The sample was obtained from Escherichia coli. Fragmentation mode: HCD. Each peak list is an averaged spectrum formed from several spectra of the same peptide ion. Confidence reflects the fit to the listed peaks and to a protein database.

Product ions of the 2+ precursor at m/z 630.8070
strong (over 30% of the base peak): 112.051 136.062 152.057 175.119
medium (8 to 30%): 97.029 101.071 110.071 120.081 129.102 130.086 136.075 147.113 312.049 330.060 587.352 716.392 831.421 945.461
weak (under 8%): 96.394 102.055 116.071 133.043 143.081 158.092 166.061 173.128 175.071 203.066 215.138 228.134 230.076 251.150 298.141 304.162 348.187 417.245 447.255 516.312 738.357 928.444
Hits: {"DSINDEAVIER": "99%"}
PTMs: none
Formula: C51H85N15O22
Theoretical neutral mass: 1259.5994 Da
Matched intensity: 23%
Backbone bonds with an ion: 9 of 10
Order not shown by the fragments: D1-S2
What each peak is: 175.119 y1, 945.461 y8, 587.352 y5, 716.392 y6, 831.421 y7, 417.245 y3, 298.141 b3-H2O, 516.312 y4, 175.071 a2, 102.055 E immonium, 928.444 y8-NH3, 203.066 b2, 158.092 y1-NH3, 304.162 y2